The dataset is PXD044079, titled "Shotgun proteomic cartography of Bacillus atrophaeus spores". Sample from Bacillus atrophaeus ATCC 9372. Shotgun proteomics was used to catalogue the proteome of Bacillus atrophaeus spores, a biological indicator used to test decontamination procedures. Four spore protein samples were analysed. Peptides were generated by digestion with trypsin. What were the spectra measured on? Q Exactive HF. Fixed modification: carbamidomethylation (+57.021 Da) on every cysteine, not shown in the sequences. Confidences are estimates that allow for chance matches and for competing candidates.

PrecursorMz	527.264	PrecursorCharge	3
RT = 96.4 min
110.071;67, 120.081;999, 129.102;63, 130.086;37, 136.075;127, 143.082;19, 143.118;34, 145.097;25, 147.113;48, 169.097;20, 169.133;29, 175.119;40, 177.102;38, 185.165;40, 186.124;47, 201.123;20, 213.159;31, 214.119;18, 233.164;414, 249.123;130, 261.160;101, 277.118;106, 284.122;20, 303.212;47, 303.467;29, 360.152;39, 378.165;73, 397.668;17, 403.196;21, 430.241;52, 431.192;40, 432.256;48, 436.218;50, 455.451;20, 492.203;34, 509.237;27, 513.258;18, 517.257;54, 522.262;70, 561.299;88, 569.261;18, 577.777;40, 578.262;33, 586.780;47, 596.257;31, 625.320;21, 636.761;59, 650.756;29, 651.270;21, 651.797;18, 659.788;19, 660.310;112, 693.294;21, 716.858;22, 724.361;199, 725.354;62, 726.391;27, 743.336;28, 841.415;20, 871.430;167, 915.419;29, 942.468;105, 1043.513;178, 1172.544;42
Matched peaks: {"120.081": "imm. F", "233.164": "a2", "724.361": "y5", "1043.513": "y8", "871.430": "y6", "249.123": "FE-28 internal", "136.075": "imm. Y", "660.310": "y10^2+", "277.118": "FE internal", "942.468": "y7", "261.160": "b2", "561.299": "y4", "378.165": "FET internal", "522.262": "y8^2+", "129.102": "y1-18", "436.218": "y6^2+", "147.113": "y1", "432.256": "y3", "303.212": "y2", "586.780": "y9^2+", "1172.544": "y9", "577.777": "y9-18^2+", "360.152": "FET-18 internal", "130.086": "y1-17", "578.262": "y9-17^2+", "716.858": "y11^2+", "513.258": "y8-18^2+", "651.797": "y10-17^2+"}
Candidate sequences:
* FLFETAFYEERK (confidence 0.99)
Chemical formula: C76H106N16O21
Share of listed intensity explained: 75%
Protein's organism: Bacillus atrophaeus
Precursor neutral mass: 1578.770 Da
Order not shown by the fragments: none